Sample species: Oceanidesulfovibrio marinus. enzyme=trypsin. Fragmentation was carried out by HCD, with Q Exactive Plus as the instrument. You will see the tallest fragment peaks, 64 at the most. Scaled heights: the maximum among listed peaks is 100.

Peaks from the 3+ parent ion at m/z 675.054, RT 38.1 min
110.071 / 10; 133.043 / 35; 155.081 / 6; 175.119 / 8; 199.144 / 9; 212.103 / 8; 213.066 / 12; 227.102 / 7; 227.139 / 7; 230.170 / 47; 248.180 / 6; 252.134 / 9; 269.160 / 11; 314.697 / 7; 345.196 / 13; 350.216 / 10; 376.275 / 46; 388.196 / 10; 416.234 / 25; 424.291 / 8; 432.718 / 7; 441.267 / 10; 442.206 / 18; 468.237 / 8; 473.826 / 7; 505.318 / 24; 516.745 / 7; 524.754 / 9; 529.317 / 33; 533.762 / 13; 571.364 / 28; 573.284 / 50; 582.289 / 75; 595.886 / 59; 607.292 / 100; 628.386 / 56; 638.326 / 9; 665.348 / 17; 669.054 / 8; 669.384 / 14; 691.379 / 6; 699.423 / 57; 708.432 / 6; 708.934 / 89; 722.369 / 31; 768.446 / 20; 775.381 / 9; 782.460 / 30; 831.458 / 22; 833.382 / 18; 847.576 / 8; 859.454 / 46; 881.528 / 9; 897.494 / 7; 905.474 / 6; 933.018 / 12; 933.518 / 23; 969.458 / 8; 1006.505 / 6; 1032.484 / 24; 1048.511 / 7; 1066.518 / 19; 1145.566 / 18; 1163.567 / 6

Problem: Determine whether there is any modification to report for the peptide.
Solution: Yes. Modification entry: a TMT 6/10/11-plex tag on the N-terminus, a TMT 6/10/11-plex tag on K10 and a TMT 6/10/11-plex tag on K11.

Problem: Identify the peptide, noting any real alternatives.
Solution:
1. (+229.16)-DFDPEPFVNK(+229.16)K(+229.16), firm

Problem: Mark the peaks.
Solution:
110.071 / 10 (?); 133.043 / 35 (?); 155.081 / 6 (?); 175.119 / 8 (?); 199.144 / 9 (?); 212.103 / 8 (?); 213.066 / 12 (?); 227.102 / 7 (?); 227.139 / 7 (?); 230.170 / 47 (cleaved tag); 248.180 / 6 (?); 252.134 / 9 (?); 269.160 / 11 (?); 314.697 / 7 (?); 345.196 / 13 (b1); 350.216 / 10 (?); 376.275 / 46 (y1); 388.196 / 10 (?); 416.234 / 25 (?); 424.291 / 8 (y3++); 432.718 / 7 (?); 441.267 / 10 (?); 442.206 / 18 (?); 468.237 / 8 (?); 473.826 / 7 (y4++); 505.318 / 24 (?); 516.745 / 7 (?); 524.754 / 9 (?); 529.317 / 33 (?); 533.762 / 13 (?); 571.364 / 28 (?); 573.284 / 50 (?); 582.289 / 75 (?); 595.886 / 59 (y6++); 607.292 / 100 (b3); 628.386 / 56 (?); 638.326 / 9 (?); 665.348 / 17 (?); 669.054 / 8 (prec-H2O+++); 669.384 / 14 (prec-NH3+++); 691.379 / 6 (?); 699.423 / 57 (?); 708.432 / 6 (?); 708.934 / 89 (y8++); 722.369 / 31 (?); 768.446 / 20 (?); 775.381 / 9 (?); 782.460 / 30 (?); 831.458 / 22 (?); 833.382 / 18 (b5); 847.576 / 8 (y3); 859.454 / 46 (?); 881.528 / 9 (?); 897.494 / 7 (?); 905.474 / 6 (?); 933.018 / 12 (?); 933.518 / 23 (?); 969.458 / 8 (?); 1006.505 / 6 (?); 1032.484 / 24 (?); 1048.511 / 7 (?); 1066.518 / 19 (?); 1145.566 / 18 (?); 1163.567 / 6 (?)
Likely co-fragmented peptide: (+229.16)-ILDPNVLGAEHYQTAR (3+), giving y1 175.12, b3 571.36, y5 638.33, y6 775.38, b5 782.46, b6 881.53, y9 1032.48, y10 1145.57